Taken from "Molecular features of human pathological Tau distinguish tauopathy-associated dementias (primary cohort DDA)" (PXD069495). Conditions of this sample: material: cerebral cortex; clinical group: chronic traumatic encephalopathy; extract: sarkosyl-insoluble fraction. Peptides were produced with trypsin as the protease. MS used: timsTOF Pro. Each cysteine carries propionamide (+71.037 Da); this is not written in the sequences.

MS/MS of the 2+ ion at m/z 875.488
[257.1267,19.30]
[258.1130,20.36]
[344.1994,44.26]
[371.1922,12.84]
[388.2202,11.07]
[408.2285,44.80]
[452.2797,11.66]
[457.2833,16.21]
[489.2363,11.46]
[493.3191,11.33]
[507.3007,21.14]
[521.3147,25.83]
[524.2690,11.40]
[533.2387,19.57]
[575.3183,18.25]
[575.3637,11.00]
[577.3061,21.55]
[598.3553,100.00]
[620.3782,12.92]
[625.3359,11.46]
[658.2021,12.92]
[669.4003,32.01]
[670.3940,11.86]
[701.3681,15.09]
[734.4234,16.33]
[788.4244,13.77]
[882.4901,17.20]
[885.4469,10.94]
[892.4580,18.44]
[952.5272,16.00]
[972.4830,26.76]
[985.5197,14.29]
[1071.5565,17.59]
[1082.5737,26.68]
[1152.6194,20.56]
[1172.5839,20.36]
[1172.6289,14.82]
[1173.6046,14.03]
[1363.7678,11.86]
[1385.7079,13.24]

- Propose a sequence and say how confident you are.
  #1 FLFLVGGFAEAPLLQQ: very strong, 99%

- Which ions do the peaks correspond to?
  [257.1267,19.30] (y2-H2O+)
[258.1130,20.36] (y2-NH3+)
[344.1994,44.26] (?)
[371.1922,12.84] (y3-NH3+)
[388.2202,11.07] (y3+)
[408.2285,44.80] (b3+)
[452.2797,11.66] (?)
[457.2833,16.21] (?)
[489.2363,11.46] (?)
[493.3191,11.33] (a4+)
[507.3007,21.14] (?)
[521.3147,25.83] (b4+)
[524.2690,11.40] (?)
[533.2387,19.57] (?)
[575.3183,18.25] (?)
[575.3637,11.00] (?)
[577.3061,21.55] (?)
[598.3553,100.00] (y5+)
[620.3782,12.92] (b5+)
[625.3359,11.46] (?)
[658.2021,12.92] (?)
[669.4003,32.01] (y6+)
[670.3940,11.86] (?)
[701.3681,15.09] (?)
[734.4234,16.33] (b7+)
[788.4244,13.77] (?)
[882.4901,17.20] (?)
[885.4469,10.94] (?)
[892.4580,18.44] (?)
[952.5272,16.00] (b9+)
[972.4830,26.76] (?)
[985.5197,14.29] (?)
[1071.5565,17.59] (?)
[1082.5737,26.68] (?)
[1152.6194,20.56] (b11+)
[1172.5839,20.36] (?)
[1172.6289,14.82] (?)
[1173.6046,14.03] (?)
[1363.7678,11.86] (?)
[1385.7079,13.24] (?)

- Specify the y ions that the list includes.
  y3, y5 and y6.

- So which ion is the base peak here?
  Identity of m/z 598.3553: y5+ - the last 5 residues (PLLQQ), charge 1+.

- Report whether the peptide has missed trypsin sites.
  Missed sites: 0.

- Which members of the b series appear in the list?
  b3, b4, b5, b7, b9 and b11.